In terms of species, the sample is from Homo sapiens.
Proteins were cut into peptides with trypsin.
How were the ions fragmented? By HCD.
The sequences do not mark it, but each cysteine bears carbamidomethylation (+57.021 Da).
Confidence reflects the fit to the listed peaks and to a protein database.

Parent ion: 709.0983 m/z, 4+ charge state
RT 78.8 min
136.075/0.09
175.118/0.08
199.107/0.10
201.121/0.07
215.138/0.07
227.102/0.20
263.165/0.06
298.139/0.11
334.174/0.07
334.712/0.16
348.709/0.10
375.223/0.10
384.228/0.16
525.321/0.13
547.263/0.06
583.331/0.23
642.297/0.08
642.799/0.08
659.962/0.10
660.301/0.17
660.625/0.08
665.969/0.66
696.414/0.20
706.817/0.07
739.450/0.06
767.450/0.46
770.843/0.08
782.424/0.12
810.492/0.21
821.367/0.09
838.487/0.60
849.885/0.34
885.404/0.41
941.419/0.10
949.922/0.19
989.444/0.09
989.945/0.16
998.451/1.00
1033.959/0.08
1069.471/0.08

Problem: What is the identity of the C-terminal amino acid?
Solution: R = arginine.

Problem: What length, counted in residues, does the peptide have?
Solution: Peptide length = 25 residues.

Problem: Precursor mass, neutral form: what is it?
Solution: Neutral mass = 4 × (m/z − 1.00728) = 2832.364 Da.

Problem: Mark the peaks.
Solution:
175.12 → y(1) +R
525.32 → y(4) +PRP
263.17 → y(4)^2+
782.42 → y(6) +QE
642.30 → y(10)^2+
706.82 → y(11)^2+ +E
770.84 → y(12)^2+ +Q
821.37 → y(13)^2+ +T
849.89 → y(14)^2+ +G
885.40 → y(15)^2+ +A
949.92 → y(16)^2+ +E
998.45 → y(17)^2+ +P
665.97 → y(17)^3+
1033.96 → y(18)^2+ +A
1069.47 → y(19)^2+ +A
583.33 → b(5)
696.41 → b(6) +L
348.71 → b(6)^2+
767.45 → b(7) +A
384.23 → b(7)^2+
838.49 → b(8) +A
941.42 → y(16)-NH3^2+
989.44 → y(17)-H2O^2+
989.95 → y(17)-NH3^2+
375.22 → b(7)-H2O^2+
739.45 → a(7)
810.49 → a(8)
199.11 → internal PE-CO
227.10 → internal PE
298.14 → internal APE
642.80 → y(10)^2+ isotope

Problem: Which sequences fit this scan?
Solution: RQLQGLAAPEAGTQEEQEDQEPRPR
Estimated confidence: confident, 99%
Other candidates: none in contention